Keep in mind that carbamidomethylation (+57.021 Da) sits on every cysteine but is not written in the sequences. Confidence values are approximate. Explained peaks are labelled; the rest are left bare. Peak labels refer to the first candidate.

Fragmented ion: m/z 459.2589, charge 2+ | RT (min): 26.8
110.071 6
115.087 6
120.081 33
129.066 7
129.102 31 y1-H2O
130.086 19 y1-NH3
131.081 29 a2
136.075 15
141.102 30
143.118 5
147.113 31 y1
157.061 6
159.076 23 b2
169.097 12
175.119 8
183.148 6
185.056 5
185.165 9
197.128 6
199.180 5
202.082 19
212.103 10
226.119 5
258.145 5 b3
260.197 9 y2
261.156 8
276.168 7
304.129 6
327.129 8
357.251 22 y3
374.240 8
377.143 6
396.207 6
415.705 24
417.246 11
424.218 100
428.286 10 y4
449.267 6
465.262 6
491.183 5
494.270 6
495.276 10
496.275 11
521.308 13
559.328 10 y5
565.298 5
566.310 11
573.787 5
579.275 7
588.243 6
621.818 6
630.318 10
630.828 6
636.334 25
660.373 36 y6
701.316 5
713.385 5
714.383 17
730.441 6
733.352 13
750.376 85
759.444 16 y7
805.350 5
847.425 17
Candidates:
* SAVTMAPIK (secure)
Modifications: none
Monoisotopic mass: 916.5052 Da
Matched intensity: 26%
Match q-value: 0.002
From protein: Peroxiredoxin-5, mitochondrial (Prdx5, P99029)
Residues: 45-53
Taxon: Mus musculus
Observed mass: 916.503 Da
Order not fixed by the main ion series: S1-A2

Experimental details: Organisms in this study: Homo sapiens and Mus musculus. Proteolysis: trypsin. MS2 fragmentation method: HCD.